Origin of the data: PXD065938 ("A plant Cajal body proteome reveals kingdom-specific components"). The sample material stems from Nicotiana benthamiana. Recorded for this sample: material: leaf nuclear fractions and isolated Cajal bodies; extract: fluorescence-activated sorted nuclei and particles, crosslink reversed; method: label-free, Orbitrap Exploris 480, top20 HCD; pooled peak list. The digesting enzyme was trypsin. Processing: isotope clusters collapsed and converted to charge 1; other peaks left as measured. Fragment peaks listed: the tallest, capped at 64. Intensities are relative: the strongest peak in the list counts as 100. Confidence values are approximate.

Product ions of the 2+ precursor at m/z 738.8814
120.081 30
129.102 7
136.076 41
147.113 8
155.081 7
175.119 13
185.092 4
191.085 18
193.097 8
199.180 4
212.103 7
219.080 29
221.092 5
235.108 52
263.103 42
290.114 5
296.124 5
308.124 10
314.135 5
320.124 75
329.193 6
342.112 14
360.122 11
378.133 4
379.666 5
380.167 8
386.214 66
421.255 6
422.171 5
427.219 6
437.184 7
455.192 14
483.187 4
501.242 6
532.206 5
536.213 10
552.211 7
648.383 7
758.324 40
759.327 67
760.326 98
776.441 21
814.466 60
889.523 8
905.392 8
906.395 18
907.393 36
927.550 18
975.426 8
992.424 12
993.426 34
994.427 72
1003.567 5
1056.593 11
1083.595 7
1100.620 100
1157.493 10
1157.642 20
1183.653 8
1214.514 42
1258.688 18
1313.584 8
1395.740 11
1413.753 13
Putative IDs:
1. M[+15.9949]ATTELPSELLQK (firm, 99%)
Modifications: oxidation on M1; Explained intensity: 21%; Backbone bonds with an ion: 6 of 12; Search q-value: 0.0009; Cleavage: one end was not made by the enzyme; Order not shown by the fragments: M1-A2, P7-Q12
Labelled peaks:
mz,ion
129.102,y1-18
147.113,y1
155.081,b2-64
191.085,a2
219.080,b2
320.124,b3
532.206,b5-18
814.466,y7
927.550,y8
1056.593,y9
1157.642,y10
1258.688,y11